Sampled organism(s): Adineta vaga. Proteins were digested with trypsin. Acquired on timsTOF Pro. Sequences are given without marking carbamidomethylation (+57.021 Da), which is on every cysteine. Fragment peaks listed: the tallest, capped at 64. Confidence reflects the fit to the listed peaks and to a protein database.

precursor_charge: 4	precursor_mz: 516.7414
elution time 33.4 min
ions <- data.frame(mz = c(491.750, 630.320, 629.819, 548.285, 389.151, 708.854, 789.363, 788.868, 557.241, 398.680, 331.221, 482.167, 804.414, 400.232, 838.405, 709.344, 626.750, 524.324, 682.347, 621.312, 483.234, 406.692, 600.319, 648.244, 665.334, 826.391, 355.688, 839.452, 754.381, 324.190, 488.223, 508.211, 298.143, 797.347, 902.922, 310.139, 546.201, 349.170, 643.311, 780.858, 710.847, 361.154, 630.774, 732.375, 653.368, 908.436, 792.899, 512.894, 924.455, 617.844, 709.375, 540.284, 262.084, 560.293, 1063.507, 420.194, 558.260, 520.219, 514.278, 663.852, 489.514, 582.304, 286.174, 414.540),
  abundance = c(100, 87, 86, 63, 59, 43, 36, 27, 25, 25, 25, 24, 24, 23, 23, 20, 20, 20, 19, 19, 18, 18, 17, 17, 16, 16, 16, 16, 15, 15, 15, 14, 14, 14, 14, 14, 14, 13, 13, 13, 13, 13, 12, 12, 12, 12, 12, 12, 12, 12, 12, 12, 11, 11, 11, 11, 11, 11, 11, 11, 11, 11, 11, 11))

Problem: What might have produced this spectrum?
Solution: VCEVCSAYLGIHDNDRR (high, 99%)

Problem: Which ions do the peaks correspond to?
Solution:
331.221	y2
560.293	y4
406.692	y6²⁺
491.750	y8²⁺
548.285	y9²⁺
629.819	y10²⁺
665.334	y11²⁺
708.854	y12²⁺
788.868	y13²⁺
838.405	y14²⁺
902.922	y15²⁺
389.151	b3
488.223	b4
648.244	b5
908.436	y7-NH3
483.234	y8-NH3²⁺
621.312	y10-NH3²⁺
361.154	a3
482.167	int. HDND
630.320	y10²⁺+i
789.363	y13²⁺+i

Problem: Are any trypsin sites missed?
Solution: 1 (after R16).

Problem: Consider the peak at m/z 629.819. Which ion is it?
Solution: The ion y10²⁺ accounts for m/z 629.819: the last 10 residues (YLGIHDNDRR), charge 2+.

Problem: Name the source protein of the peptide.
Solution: RNA-binding protein Luc7-like 2 (EDS130_LOCUS6869, A0A813VEF1, Adineta ricciae), residues 215 to 231; number of other genes with the same peptide: 17.